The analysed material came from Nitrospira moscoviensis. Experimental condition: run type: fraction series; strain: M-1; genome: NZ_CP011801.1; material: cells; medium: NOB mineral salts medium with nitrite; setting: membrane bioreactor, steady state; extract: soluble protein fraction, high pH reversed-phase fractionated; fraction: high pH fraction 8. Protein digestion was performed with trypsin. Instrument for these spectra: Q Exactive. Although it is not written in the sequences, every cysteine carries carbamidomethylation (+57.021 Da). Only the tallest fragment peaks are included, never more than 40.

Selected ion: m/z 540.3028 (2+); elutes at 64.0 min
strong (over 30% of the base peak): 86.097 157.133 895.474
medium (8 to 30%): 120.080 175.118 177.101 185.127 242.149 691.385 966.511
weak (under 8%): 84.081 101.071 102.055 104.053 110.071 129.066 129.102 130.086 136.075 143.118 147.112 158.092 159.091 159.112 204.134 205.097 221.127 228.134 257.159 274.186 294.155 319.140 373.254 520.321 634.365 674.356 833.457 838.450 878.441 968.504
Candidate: IAGFGNFVVR, 99%
PTMs: none | Elemental formula: C51H78N14O12 | Calculated monoisotopic mass: 1078.5924 Da | Precursor mass error: -1.2 ppm | Explained intensity: 87% | Backbone bonds with an ion: 9 of 9 | Protein: Integration host factor subunit alpha (ihfA, A0A0K2GJN3) | Observed mass: 1078.591 Da | Stretches of unproven order: none
Fragment annotation: imm L/I at 86.10; internal AG-CO at 101.07; imm F at 120.08; internal AG at 129.07; a2 at 157.13; y1-NH3 at 158.09; y1 at 175.12; internal GF-CO at 177.10; b2 at 185.13; internal GF at 205.10; b3 at 242.15; y2-NH3 at 257.16; y2 at 274.19; internal FGN at 319.14; y3 at 373.25; y4 at 520.32; y5 at 634.37; y6-NH3 at 674.36; y6 at 691.39; y7 at 838.45; y8-NH3 at 878.44; y8 at 895.47; y9 at 966.51